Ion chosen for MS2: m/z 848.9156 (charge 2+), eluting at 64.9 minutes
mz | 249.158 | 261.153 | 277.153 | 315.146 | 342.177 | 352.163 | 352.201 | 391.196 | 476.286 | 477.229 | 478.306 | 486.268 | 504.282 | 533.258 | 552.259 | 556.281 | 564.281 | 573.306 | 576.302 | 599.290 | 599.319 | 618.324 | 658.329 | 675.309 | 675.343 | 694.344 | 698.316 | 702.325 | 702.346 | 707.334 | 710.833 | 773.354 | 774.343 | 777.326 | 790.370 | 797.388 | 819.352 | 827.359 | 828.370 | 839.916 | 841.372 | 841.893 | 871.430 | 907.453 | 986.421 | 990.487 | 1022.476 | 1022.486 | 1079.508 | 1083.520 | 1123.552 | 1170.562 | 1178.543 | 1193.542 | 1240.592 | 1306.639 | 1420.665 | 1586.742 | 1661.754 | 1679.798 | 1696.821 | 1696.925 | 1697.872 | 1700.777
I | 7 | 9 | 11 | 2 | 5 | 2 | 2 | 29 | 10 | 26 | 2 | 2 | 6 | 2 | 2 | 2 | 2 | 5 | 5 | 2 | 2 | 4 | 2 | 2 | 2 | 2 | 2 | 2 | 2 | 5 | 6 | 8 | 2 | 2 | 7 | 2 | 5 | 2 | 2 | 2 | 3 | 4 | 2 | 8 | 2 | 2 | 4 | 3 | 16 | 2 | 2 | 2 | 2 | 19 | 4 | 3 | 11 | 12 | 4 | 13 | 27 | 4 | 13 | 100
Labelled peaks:
261.153	y2+
477.229	y4+
576.302	y5+
707.334	y6+
907.453	y8+
1022.486	y9+
1079.508	y10+
1193.542	y11+
1306.639	y12+
1420.665	y13+
710.833	y13++
277.153	b2+
391.196	b3+
504.282	b4+
618.324	b5+
675.343	b6+
790.370	b7+
990.487	b9+
702.325	y13-NH3++
486.268	b4-H2O+
658.329	b6-NH3+
773.354	b7-NH3+
249.158	a2+
476.286	a4+
839.916	p-H2O++
1696.821	p+
342.177	internal NLN
Matches:
  YLNLNGDISMVSENK (prob. 99%)
Modified residues: none | Chemical formula: C72H117N19O26S | Calculated mass: 1695.8138 Da | Mass error: +1.7 ppm | Share of listed intensity explained: 52% | Bonds covered: 10 of 14 | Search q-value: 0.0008 | Measured neutral mass: 1695.817 Da

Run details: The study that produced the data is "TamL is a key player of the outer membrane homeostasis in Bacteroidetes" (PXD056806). The sample was sourced from Flavobacterium johnsoniae. Recorded for this sample: medium: CYE medium. Cleaved with trypsin. For these measurements the instrument was timsTOF Pro.